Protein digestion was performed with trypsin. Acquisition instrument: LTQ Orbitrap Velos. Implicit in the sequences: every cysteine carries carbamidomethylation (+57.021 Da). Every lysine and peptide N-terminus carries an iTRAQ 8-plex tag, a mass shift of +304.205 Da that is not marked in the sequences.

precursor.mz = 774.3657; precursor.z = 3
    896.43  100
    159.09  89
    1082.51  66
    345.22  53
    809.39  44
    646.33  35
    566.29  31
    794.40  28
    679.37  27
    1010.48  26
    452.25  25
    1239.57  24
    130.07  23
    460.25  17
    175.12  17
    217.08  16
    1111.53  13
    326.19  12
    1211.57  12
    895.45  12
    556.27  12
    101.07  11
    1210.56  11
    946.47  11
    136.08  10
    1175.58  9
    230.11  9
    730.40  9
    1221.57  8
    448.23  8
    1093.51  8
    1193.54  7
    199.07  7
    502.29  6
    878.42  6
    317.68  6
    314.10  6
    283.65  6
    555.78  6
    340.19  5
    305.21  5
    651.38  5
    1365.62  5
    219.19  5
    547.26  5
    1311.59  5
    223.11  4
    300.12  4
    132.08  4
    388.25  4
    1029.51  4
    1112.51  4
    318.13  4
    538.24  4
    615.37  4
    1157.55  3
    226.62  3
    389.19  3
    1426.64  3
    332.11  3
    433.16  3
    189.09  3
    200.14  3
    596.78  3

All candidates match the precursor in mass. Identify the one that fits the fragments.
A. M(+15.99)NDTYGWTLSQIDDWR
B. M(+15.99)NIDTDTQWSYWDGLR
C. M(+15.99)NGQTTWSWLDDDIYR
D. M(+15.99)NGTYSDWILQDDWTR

Option B, M(+15.99)NIDTDTQWSYWDGLR. Compare the matched b and y ions: 4 for A, 18 for B, 5 for C and 4 for D.

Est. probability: 99%
Explained peaks:
175.12 y1
345.22 y3
460.25 y4
646.33 y5
809.39 y6
896.43 y7
1082.51 y8
1210.56 y9
1311.59 y10
1426.64 y11
452.25 b1
566.29 b2
679.37 b3
794.40 b4
895.45 b5
1010.48 b6
1111.53 b7
1239.57 b8
1193.54 y9-NH3
596.78 y9-H2O^2+
502.29 b2-CH4SO
730.40 b4-CH4SO
1093.51 b7-H2O
1175.58 b8-CH4SO
1221.57 b8-H2O
651.38 a3
189.09 int(DT-CO)
199.07 int(DT-H2O)
217.08 int(DT)
230.11 int(TQ)
300.12 int(TDT-H2O)
314.10 int(DTD-H2O)
318.13 int(TDT)
332.11 int(DTD)
433.16 int(DTDT)
101.07 Q immonium
136.08 Y immonium
159.09 W immonium
1211.57 y9 M+1